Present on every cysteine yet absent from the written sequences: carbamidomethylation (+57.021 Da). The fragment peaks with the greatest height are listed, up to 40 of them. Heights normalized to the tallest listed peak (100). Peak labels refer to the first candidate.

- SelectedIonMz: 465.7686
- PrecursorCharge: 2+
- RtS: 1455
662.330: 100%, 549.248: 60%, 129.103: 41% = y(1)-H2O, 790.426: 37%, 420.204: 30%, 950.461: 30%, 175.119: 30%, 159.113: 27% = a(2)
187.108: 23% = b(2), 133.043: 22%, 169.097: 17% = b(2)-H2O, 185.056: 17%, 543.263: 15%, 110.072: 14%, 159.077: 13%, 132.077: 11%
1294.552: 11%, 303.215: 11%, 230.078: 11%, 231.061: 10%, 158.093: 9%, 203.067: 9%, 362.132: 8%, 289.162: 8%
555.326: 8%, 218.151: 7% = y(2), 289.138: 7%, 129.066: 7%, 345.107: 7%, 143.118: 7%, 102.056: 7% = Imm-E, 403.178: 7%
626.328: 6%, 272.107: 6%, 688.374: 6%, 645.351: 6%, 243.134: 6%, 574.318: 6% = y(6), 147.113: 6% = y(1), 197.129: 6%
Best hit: SVVAVGAEAK (confidence 0.90)
PTMs: none
Precursor error: +4.8 ppm
Bond coverage: 4 of 9
Protein match: Cell shape-determining protein MreB (mreB, A0AA87NNX8)
Position in protein: 45-54
Precursor neutral mass: 929.523 Da
Order not fixed by the main ion series: S1-V2, V3-A4, V5-E8
Looks chimeric with: VDDNCKLEMNR (3+), giving 175.12 y(1); 289.16 y(2); 420.20 y(3); 549.25 y(4); 662.33 y(5); 790.43 y(6); 950.46 y(7); 1294.55 y(10)

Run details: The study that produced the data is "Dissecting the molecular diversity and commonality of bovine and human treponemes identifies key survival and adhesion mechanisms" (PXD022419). Sample details: material: cell pellet. enzyme=trypsin. Measured on Q Exactive.